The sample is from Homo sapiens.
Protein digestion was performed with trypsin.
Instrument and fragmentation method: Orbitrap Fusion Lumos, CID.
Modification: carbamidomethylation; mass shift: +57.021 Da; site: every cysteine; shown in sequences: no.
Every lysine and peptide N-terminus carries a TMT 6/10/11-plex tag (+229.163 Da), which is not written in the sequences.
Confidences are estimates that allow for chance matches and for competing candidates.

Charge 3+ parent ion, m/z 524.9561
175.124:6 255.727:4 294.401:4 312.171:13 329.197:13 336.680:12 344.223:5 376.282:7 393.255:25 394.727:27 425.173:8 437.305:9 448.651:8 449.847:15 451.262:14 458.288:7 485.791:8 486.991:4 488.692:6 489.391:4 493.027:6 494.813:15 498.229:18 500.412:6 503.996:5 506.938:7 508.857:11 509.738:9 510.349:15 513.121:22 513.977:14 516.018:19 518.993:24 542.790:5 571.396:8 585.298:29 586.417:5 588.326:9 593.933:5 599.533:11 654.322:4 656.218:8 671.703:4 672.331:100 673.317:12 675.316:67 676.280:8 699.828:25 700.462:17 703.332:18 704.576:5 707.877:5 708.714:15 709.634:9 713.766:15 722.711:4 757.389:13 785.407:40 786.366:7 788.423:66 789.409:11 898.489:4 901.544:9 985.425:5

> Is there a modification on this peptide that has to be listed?
No, none.

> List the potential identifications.
NPSFLISSWHR
Reliability: secure, 99%

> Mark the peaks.
y5+ 672.331; b5+ 788.423; y6+ 785.407; y4+ 585.298; y2+ 312.171; y5++ 336.680; b6+ 901.544; y1+ 175.124; b1+ 344.223; y7+ 898.489; y5-H2O+ 654.322

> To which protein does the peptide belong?
Ral GTPase-activating protein subunit alpha-2 (RALGAPA2, Q2PPJ7), residues 1491 to 1501.